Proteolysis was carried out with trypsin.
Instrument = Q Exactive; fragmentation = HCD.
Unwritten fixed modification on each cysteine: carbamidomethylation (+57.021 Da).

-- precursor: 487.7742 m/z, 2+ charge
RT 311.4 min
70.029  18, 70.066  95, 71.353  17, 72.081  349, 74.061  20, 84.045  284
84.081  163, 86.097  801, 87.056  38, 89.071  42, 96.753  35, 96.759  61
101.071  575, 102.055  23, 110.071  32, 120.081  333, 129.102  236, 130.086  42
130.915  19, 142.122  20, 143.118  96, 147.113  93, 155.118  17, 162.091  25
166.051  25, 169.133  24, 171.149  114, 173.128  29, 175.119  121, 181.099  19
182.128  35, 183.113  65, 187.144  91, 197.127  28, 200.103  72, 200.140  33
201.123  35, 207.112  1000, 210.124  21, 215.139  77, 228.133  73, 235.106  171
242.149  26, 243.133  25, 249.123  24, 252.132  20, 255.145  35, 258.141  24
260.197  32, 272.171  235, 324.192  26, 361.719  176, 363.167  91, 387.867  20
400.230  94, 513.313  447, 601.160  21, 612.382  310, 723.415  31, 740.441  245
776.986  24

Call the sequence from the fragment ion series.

A precursor at m/z 487.7742 with charge 2+ means a neutral mass of 973.534 Da.

y series, C-terminal end first, starting from the mass of water plus a proton (19.018):
y1 175.119: +156.101 = R
y2 272.171: +97.052 = P
y3 400.230: +128.059 = Q
y4 513.313: +113.083 = L/I
y5 612.382: +99.069 = V
y6 740.441: +128.059 = Q
Beyond the last y ion, up to the whole peptide (MH+): 234.10 = a gap that may be A + Y, or F + S, or H + P (this step gives no order)

From the N-terminus, the b series, with one proton (1.007) as its origin:
b2 235.106: +234.099 = a gap that may be A + Y, or F + S, or H + P (this step gives no order)
b3 363.167: +128.061 = Q

What the steps support is (234.099 Da)QVLQPR; they leave the rest open. Read L as L or I.

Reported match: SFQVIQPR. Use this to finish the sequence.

234.099: SF, 234.100 by calculation
Calculated mass 973.535 Da; observed 973.534 Da.

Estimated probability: 99%
Annotation: {"207.112": "a2", "86.097": "immonium L/I", "101.071": "immonium Q", "513.313": "y4", "72.081": "immonium V", "120.081": "immonium F", "612.382": "y5", "84.045": "immonium Q-17", "740.441": "y6", "272.171": "y2", "235.106": "b2", "175.119": "y1", "70.066": "immonium P", "400.230": "y3", "363.167": "b3", "228.133": "internal QV", "255.145": "y2-17", "200.140": "internal QV-28", "723.415": "y6-17", "242.149": "internal IQ"}